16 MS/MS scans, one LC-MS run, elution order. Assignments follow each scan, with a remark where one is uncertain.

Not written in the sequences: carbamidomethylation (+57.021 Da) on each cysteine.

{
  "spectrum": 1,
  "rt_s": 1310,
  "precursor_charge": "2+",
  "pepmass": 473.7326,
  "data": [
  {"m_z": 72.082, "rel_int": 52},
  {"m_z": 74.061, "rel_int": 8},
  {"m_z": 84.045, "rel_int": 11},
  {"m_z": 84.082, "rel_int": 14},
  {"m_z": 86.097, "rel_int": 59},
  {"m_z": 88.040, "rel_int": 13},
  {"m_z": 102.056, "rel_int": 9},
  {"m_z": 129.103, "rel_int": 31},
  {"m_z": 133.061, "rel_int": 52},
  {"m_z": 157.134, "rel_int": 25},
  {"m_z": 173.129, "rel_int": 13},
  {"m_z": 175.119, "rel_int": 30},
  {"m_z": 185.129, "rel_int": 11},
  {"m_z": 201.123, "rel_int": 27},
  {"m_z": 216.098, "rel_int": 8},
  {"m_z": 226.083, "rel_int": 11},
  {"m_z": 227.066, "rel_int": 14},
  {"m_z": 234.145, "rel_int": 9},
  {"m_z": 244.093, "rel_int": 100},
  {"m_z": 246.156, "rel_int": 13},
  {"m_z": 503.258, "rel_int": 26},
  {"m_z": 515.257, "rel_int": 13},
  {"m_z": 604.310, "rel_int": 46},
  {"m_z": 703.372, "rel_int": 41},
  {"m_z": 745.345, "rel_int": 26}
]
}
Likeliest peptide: DQVTGAEAR (probable, 95%)
Stretches of unproven order: D1-Q2, G5-E7
Peaks accounted for: y1 (175.119), y2 (246.156), y5 (503.258), y6 (604.310), y7 (703.372), b2 (244.093), b2-H2O (226.083), b2-NH3 (227.066), a1 (88.040), a2 (216.098), int(VT-CO) (173.129), int(VT) (201.123), imm V (72.082), imm T (74.061), imm E-H2O (84.045), imm E (102.056)

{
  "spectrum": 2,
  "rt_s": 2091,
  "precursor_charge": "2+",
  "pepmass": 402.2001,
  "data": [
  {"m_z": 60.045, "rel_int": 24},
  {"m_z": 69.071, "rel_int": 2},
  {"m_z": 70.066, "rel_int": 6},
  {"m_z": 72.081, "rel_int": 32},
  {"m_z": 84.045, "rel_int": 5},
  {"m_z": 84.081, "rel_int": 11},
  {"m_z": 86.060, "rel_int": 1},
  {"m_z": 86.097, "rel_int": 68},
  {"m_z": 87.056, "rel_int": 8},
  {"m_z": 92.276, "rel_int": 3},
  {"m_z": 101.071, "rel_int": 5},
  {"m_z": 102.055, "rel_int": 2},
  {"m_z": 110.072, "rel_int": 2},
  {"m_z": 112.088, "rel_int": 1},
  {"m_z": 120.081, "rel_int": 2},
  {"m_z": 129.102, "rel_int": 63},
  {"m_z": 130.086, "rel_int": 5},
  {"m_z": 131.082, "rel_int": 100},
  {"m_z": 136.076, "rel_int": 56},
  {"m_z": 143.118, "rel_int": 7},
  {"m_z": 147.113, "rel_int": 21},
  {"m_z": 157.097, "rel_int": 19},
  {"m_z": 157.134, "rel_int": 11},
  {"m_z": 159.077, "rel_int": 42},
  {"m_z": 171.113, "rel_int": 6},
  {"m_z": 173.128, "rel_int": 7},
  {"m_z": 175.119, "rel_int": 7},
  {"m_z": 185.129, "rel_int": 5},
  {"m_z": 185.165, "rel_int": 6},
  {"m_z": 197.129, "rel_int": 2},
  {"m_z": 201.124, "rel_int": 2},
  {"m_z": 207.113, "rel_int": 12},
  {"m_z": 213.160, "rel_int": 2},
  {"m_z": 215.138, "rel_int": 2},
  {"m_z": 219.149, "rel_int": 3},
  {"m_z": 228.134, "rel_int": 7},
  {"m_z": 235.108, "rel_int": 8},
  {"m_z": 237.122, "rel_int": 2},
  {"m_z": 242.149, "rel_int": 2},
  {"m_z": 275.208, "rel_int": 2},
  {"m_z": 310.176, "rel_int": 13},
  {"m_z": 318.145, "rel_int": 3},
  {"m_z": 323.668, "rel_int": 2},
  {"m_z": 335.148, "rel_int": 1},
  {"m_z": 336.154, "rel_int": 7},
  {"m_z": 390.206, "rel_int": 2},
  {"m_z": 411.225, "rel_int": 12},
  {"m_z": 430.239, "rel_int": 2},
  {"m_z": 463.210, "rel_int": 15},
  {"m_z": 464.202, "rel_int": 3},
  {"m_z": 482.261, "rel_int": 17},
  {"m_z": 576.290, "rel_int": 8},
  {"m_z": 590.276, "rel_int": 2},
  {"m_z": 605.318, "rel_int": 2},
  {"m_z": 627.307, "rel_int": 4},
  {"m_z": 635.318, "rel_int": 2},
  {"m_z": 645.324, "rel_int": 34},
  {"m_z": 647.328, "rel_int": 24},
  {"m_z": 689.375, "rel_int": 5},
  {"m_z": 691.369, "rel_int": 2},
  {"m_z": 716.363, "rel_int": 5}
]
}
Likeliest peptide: SAYATYK (probable, 95%)
Stretches of unproven order: none
Peaks accounted for: y1 (147.113), y2 (310.176), y3 (411.225), y4 (482.261), y5 (645.324), y6 (716.363), b2 (159.077), y1-H2O (129.102), y1-NH3 (130.086), a1 (60.045), a2 (131.082), int(AY-CO) (207.113), int(AY) (235.108), int(YAT-H2O) (318.145), int(YAT) (336.154), imm K-NH3 (84.081), imm Y (136.076)

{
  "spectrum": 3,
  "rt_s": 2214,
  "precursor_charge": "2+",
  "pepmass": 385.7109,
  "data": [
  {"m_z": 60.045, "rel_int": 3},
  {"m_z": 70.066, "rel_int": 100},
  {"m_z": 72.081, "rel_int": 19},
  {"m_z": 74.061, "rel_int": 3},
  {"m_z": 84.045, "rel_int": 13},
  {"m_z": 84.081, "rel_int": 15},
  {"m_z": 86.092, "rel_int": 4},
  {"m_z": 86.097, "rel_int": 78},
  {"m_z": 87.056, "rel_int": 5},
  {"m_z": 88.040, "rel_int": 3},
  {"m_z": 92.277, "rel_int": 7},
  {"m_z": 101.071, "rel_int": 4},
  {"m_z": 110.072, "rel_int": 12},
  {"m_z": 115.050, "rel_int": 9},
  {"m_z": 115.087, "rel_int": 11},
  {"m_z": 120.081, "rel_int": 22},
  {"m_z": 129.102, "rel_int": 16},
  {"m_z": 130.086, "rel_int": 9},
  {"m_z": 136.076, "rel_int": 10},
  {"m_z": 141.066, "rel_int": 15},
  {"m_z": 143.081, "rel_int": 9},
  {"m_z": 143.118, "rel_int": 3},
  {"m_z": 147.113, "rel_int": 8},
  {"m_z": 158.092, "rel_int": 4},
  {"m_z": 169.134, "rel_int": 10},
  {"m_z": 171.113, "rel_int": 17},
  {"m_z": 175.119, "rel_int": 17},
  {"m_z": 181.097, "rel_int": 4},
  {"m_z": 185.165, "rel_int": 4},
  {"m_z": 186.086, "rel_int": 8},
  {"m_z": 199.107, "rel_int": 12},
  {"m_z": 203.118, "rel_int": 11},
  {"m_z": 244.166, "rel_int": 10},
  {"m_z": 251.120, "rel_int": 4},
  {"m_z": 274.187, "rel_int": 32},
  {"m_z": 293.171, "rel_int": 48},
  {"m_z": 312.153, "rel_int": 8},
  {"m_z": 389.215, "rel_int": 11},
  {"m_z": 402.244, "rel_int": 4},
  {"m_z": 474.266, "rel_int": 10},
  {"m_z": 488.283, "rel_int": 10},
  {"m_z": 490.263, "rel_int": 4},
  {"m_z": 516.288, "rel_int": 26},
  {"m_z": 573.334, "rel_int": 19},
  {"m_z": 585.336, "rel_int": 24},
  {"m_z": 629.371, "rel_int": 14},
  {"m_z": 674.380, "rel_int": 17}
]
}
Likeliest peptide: GGAPVDVR (probable, 90%)
Stretches of unproven order: none
Peaks accounted for: y1 (175.119), y2 (274.187), y3 (389.215), y4 (488.283), y5 (585.336), y5^2 (293.171), b2 (115.050), b3 (186.086), a2 (87.056), a3 (158.092), int(PVD) (312.153), imm P (70.066), imm V (72.081), imm D (88.040)

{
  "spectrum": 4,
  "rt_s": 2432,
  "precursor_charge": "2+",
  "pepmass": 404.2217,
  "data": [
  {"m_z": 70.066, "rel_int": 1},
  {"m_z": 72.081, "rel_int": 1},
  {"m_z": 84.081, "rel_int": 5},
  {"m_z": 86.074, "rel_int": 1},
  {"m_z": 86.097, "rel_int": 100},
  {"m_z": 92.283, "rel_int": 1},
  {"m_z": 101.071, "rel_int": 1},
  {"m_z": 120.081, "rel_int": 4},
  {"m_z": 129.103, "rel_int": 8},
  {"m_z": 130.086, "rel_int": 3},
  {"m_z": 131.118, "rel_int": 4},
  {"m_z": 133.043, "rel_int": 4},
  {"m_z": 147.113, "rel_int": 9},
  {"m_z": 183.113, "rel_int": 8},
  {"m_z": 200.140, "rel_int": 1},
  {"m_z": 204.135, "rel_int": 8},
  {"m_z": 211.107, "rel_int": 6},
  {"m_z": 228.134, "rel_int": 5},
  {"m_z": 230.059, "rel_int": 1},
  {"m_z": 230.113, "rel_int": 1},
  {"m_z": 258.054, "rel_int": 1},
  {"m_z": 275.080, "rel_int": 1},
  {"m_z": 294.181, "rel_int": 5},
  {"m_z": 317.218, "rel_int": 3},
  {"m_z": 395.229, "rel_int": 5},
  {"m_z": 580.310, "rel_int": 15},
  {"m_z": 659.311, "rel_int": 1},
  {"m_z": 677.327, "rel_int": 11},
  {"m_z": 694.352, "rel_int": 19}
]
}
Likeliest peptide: LNGQTFK (probable, 90%)
Stretches of unproven order: G3-Q4
Peaks accounted for: y1 (147.113), y2 (294.181), y3 (395.229), y5 (580.310), y6 (694.352), b2 (228.134), y1-H2O (129.103), y1-NH3 (130.086), y6-NH3 (677.327), b2-NH3 (211.107), a2 (200.140), int(QT) (230.113), imm K-NH3 (84.081), imm L/I (86.097), imm Q (101.071), imm F (120.081)

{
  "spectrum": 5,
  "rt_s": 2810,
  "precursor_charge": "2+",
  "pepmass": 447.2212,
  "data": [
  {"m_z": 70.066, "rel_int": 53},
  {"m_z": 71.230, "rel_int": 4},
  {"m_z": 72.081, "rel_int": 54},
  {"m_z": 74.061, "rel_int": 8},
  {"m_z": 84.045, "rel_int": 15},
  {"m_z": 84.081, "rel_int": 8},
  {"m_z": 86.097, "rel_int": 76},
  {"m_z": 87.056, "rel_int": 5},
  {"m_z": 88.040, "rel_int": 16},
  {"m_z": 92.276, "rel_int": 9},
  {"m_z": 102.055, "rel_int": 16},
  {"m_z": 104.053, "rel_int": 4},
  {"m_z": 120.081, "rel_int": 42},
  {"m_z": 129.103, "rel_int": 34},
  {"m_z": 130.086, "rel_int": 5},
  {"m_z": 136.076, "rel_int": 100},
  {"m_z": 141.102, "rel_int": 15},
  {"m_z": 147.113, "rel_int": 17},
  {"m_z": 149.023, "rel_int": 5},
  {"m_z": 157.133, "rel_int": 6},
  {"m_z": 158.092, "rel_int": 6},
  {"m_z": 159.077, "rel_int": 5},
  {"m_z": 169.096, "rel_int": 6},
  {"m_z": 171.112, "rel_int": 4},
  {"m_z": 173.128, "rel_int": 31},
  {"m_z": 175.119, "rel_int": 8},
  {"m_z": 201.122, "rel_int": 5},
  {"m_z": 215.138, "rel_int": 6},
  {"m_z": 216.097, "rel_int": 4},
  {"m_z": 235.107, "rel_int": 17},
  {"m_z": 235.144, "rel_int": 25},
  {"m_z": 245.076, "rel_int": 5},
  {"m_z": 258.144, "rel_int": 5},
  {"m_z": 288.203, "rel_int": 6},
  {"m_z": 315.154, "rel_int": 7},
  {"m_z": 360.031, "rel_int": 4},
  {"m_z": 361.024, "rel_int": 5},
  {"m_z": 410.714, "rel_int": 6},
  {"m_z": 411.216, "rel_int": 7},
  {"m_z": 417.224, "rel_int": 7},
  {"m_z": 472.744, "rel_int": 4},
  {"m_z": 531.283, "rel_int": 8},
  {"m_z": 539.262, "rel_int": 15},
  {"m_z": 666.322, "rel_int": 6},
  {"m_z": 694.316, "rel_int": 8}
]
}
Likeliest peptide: unknown

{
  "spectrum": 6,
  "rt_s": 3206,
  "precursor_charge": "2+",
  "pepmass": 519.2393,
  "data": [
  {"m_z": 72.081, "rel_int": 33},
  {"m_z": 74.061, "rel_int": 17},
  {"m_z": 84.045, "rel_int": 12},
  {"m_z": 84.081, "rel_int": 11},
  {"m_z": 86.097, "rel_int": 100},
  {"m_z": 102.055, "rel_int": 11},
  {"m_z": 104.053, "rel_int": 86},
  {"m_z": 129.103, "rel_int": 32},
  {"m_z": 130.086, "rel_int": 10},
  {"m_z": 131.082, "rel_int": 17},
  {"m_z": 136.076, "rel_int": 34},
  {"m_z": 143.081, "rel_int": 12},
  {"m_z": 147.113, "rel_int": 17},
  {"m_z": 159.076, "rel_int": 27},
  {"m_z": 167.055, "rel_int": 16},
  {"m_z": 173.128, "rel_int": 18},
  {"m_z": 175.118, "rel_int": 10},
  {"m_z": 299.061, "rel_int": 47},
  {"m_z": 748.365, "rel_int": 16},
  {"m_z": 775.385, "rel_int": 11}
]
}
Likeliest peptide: none found

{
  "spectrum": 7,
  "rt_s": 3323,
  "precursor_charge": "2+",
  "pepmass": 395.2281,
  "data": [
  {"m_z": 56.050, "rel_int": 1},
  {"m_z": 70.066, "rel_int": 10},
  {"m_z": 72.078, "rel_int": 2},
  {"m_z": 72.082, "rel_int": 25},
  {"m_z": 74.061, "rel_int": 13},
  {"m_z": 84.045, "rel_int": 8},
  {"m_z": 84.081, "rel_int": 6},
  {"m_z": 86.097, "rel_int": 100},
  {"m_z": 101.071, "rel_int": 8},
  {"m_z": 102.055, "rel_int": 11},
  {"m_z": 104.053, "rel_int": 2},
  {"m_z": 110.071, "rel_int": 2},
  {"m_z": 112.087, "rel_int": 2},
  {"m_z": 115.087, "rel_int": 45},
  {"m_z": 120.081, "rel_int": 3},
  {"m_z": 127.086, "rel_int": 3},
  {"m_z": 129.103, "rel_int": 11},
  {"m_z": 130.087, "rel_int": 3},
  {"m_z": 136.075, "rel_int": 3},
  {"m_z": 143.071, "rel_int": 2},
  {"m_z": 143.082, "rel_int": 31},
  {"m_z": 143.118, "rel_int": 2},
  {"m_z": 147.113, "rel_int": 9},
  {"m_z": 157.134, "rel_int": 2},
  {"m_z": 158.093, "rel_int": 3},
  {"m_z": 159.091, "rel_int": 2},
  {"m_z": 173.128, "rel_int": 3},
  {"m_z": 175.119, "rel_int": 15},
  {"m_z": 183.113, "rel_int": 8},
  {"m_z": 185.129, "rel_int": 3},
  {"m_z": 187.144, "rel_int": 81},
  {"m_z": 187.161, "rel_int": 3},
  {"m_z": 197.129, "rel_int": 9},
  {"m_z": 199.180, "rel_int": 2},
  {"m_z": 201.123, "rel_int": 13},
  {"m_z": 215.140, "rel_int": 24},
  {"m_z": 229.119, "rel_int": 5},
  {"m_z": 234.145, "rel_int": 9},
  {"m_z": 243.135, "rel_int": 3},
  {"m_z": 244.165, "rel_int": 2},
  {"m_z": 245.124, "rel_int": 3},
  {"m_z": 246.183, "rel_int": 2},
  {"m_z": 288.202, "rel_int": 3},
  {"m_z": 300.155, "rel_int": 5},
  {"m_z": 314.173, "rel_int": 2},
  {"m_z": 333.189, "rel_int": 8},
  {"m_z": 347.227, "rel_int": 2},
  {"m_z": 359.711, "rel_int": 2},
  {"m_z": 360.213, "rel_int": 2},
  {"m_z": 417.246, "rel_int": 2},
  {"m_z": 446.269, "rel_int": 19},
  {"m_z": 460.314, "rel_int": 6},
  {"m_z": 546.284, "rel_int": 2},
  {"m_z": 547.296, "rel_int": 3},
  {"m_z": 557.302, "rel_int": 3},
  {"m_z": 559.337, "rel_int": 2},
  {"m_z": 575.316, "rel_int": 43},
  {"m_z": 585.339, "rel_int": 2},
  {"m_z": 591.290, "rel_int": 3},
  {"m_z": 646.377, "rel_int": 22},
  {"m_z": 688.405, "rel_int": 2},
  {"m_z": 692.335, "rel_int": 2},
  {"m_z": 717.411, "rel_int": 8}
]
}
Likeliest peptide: none found

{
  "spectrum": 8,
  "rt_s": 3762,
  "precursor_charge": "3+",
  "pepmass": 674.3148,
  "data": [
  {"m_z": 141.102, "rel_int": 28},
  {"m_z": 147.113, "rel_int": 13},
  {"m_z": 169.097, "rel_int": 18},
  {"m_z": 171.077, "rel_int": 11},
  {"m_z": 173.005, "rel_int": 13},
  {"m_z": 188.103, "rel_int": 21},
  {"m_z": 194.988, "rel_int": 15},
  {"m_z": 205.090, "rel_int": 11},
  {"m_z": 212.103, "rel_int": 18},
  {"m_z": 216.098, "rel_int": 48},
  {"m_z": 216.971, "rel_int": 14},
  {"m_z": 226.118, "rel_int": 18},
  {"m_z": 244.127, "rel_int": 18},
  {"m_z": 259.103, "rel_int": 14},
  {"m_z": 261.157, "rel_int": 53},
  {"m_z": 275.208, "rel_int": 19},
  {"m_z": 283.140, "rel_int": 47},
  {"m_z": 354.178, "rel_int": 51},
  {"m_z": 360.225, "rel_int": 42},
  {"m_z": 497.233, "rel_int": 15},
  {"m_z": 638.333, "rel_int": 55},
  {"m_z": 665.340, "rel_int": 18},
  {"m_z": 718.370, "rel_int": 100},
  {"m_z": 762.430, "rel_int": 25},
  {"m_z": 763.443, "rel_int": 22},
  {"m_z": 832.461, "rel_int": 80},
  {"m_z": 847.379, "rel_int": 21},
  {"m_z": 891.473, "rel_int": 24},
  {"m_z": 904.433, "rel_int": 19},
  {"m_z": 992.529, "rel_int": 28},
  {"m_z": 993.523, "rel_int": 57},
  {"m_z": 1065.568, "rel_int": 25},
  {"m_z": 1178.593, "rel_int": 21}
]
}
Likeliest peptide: no peptide assigned
Several fragments fit a peptide of similar m/z: APNATETTSLVNK, charge 2, m/z 673.35; its peaks: y1 (147.113), b2 (169.097), y2 (261.157), b3 (283.140), b4 (354.178), y3 (360.225), y7 (762.430), y8 (891.473), y9 (992.529)

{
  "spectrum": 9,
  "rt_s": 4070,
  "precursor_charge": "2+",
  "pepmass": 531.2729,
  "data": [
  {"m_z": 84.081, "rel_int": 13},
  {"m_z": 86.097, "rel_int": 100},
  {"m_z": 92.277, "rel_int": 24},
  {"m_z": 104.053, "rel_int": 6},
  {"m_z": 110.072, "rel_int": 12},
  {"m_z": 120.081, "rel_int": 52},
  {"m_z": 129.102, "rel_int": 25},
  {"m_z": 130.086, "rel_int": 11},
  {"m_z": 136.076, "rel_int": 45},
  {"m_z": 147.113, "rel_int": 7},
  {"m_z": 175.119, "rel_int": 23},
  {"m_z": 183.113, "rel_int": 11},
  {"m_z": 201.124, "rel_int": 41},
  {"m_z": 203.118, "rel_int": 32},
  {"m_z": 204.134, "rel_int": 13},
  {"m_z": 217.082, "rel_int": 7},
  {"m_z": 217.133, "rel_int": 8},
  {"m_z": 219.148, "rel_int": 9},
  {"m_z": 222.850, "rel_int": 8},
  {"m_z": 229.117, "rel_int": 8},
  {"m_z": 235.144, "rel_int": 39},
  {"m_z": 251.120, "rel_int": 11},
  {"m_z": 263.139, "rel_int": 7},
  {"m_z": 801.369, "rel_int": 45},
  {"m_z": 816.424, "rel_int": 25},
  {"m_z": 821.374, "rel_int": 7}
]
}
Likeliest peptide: unassigned

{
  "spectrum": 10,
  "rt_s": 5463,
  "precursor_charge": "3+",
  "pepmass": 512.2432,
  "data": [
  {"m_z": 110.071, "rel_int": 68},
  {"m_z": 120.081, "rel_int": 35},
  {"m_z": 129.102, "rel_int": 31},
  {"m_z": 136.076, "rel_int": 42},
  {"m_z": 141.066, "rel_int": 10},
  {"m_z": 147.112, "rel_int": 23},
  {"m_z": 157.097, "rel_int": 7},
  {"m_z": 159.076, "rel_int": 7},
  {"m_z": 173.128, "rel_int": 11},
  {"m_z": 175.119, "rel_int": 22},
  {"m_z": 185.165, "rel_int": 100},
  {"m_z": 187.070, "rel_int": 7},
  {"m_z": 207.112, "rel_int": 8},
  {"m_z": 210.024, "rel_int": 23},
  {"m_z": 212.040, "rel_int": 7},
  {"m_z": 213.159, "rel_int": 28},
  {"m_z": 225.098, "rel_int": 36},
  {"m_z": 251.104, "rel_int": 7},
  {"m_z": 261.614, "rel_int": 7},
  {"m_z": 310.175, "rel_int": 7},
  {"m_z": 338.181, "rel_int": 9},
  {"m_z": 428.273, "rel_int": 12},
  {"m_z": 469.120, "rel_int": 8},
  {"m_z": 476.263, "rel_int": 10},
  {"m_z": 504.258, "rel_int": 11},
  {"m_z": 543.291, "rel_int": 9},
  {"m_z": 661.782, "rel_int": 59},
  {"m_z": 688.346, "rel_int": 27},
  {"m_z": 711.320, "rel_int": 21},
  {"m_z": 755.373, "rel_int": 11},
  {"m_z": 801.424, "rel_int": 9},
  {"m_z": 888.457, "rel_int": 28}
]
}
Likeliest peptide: no confident match

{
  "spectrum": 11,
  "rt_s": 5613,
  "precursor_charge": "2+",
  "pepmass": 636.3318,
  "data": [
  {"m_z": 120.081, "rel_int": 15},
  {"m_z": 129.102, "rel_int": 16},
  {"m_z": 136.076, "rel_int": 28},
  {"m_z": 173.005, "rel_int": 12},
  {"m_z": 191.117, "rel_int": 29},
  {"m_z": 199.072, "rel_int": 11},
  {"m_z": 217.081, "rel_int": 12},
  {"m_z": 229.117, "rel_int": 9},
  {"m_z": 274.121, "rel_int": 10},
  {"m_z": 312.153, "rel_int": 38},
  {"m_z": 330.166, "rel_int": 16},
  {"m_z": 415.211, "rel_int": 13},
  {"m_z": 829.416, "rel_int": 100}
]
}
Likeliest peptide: LDTLDRYFTK (possible, 45%)
Peaks accounted for: y6 (829.416), y6^2 (415.211), b2 (229.117), b3 (330.166), y1-H2O (129.102), b3-H2O (312.153), int(DT-H2O) (199.072), int(DT) (217.081), imm F (120.081), imm Y (136.076)

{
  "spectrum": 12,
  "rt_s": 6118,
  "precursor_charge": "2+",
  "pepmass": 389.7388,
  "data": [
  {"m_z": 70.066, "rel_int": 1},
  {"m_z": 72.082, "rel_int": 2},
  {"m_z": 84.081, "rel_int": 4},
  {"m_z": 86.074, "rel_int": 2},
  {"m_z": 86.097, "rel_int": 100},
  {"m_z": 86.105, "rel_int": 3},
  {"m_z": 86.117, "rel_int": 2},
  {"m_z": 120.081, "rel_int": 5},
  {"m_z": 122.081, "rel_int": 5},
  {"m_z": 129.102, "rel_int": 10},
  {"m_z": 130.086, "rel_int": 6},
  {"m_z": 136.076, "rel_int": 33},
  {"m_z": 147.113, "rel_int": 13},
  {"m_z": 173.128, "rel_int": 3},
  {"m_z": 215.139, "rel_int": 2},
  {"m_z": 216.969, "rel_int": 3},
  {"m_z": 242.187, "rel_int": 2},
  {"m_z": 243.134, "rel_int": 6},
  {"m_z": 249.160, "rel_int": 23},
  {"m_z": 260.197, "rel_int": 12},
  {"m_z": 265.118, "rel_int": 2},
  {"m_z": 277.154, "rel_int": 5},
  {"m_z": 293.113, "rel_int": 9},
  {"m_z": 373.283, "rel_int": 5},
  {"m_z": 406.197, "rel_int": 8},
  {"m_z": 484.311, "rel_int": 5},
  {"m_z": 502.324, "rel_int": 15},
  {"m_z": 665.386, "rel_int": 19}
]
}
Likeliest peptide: unidentified

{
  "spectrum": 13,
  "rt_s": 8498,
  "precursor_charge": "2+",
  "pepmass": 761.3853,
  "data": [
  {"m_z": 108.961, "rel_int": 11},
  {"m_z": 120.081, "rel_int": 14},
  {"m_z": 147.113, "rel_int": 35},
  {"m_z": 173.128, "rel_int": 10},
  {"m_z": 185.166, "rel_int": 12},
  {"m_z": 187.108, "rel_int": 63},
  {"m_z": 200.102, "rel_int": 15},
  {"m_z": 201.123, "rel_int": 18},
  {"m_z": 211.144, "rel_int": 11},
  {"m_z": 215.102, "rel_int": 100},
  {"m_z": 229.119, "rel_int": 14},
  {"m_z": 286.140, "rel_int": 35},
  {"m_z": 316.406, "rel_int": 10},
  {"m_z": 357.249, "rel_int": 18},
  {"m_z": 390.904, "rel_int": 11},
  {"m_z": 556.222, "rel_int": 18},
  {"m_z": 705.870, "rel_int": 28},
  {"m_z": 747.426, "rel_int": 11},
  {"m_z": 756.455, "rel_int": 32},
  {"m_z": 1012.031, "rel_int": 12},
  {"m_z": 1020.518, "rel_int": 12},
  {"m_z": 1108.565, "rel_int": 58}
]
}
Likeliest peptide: DVAQPFSLGMTVEK (likely, 70%)
Peaks accounted for: y1 (147.113), y10 (1108.565), b2 (215.102), b3 (286.140), a2 (187.108), int(SL-CO) (173.128), int(AQ) (200.102), int(SL) (201.123), int(VE) (229.119), imm F (120.081)

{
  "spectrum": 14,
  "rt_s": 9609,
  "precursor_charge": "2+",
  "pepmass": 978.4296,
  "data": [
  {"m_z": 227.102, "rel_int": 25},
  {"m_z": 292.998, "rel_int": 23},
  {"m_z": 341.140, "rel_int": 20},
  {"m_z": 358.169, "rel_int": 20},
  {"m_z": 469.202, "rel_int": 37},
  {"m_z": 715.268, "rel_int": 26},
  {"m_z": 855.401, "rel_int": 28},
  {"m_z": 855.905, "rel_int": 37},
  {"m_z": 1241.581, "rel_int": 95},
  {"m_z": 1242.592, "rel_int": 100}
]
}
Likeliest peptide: DMPENQPAGTVDEFMFK (possible, 60%)
Peaks accounted for: y11 (1241.581), y15^2 (855.401), b6 (715.268), int(PENQ) (469.202), y15^2+i (855.905), y11+i (1242.592)

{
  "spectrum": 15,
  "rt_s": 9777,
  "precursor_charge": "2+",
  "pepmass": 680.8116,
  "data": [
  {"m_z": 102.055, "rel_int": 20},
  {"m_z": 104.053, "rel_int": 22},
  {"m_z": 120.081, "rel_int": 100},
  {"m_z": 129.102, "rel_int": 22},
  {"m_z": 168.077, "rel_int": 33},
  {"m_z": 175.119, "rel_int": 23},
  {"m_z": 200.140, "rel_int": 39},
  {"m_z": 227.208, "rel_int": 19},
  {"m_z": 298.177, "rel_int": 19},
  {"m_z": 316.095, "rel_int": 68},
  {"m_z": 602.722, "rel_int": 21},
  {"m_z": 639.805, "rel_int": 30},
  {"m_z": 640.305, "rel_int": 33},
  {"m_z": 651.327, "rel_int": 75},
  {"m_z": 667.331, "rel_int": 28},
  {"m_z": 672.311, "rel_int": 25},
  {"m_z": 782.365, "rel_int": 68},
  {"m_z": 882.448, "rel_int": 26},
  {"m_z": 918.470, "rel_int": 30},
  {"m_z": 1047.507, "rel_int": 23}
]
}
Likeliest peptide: no confident match

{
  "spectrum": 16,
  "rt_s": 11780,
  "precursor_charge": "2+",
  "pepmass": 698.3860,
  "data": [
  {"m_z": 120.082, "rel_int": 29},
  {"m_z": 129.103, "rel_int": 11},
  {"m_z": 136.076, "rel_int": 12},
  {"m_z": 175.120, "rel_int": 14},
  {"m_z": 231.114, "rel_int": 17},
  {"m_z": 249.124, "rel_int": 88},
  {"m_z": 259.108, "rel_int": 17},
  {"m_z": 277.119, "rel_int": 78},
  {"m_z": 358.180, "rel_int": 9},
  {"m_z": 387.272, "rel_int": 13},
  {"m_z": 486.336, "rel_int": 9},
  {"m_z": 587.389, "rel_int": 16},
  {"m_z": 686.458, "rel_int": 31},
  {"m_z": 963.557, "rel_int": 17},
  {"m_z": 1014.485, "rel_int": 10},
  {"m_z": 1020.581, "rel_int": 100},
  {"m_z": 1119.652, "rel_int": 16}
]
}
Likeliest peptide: unassigned

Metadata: Recorded for this sample: organism: Thalassiosira pseudonana; strain: CCMP1335; material: whole cells; treatment: zinc added (no cobalt); time: log phase; medium: EDTA-buffered trace metal seawater medium. Proteolysis: trypsin. Instrument: Q Exactive.